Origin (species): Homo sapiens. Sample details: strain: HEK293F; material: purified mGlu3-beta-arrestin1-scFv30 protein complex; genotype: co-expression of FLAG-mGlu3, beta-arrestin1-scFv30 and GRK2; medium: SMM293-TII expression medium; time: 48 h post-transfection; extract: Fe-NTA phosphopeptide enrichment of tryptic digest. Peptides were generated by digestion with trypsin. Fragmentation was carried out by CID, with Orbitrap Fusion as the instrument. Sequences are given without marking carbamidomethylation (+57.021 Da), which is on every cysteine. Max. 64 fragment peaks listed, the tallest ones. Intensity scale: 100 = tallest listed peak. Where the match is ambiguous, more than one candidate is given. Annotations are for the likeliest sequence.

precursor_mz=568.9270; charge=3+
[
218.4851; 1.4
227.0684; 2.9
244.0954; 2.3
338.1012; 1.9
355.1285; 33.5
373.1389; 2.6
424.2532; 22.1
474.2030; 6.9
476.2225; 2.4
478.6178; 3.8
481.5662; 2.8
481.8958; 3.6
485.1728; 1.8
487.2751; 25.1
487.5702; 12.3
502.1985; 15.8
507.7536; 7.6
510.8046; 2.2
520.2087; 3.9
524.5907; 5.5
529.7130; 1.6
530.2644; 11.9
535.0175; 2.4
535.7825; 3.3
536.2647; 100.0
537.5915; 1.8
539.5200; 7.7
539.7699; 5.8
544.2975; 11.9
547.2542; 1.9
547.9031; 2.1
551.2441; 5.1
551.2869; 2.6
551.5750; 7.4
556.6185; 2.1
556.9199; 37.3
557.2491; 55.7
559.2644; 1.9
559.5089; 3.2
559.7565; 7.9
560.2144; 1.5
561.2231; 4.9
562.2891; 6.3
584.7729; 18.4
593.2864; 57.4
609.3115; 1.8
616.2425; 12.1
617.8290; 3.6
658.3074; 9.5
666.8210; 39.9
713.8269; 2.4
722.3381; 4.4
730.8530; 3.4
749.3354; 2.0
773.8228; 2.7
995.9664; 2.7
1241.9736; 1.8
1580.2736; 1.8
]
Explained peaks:
424.2532: y7^2+
507.7536: y8^2+ +S(+79.97)
536.2647: y9^2+ +G
593.2864: y10^2+ +N
666.8210: y11^2+ +F
730.8530: y12^2+ +Q
487.5702: y12^3+
373.1389: b3 +EDQ
520.2087: b4 +F
487.2751: y9-H3PO4^2+
544.2975: y10-H3PO4^2+
584.7729: y10-NH3^2+
617.8290: y11-H3PO4^2+
658.3074: y11-NH3^2+
722.3381: y12-NH3^2+
227.0684: b2-H2O
355.1285: b3-H2O
502.1985: b4-H2O
616.2425: b5-H2O
244.0954: internal-DQ
Suggested sequence: EDQFNGS(+79.97)PPRPQPR
Conf.: very likely
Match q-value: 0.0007
Organism: Homo sapiens
Observed mass: 1703.759 Da